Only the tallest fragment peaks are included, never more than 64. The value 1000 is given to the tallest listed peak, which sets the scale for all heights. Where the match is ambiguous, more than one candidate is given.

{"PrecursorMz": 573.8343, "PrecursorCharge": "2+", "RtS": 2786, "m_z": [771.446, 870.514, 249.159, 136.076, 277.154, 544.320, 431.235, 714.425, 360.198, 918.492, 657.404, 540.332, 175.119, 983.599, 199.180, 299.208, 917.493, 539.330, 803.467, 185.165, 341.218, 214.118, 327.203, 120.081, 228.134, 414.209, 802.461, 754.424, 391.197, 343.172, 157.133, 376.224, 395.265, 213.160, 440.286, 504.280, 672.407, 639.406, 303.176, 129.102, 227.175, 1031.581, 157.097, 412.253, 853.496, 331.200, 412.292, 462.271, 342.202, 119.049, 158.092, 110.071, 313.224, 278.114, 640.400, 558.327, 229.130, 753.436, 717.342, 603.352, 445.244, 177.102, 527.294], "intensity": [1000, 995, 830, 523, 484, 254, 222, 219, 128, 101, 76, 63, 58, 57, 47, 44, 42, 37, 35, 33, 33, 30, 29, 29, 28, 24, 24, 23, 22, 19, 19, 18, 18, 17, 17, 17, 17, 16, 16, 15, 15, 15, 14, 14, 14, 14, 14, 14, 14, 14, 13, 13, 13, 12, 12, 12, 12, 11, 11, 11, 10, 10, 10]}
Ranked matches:
1. YLVGGLLAGGAR (confidence 99%)
Calculated mass: 1145.6557 Da | Explained intensity: 88% | Bonds covered: 10 of 11 | Protein match: Kelch domain-containing protein 9 (KLHDC9, Q8NEP7) | Location: 41-52 | Precursor neutral mass: 1145.654 Da | Order not fixed by the main ion series: G10-A11
Explained peaks: {"int(VG-CO)": 129.102, "imm(Y)": 136.076, "int(VG)": 157.097, "y1-NH3": 158.092, "y1": 175.119, "int(LV-CO)": 185.165, "int(LL-CO)": 199.180, "int(LV)": 213.160, "int(VGG)": 214.118, "int(LL)": 227.175, "int(GGL)": 228.134, "y2-NH3": 229.130, "a2": 249.159, "b2": 277.154, "y3": 303.176, "int(LVGG)": 327.203, "int(GGLL)": 341.218, "y4-NH3": 343.172, "y4": 360.198, "b3": 376.224, "y5-NH3": 414.209, "y5": 431.235, "y6-NH3": 527.294, "y6": 544.320, "b6": 603.352, "y7": 657.404, "y8": 714.425, "y9-NH3": 754.424, "y9": 771.446, "y10-NH3": 853.496, "y10": 870.514, "y11": 983.599}

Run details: The sample is from Homo sapiens. The data were collected using HCD fragmentation.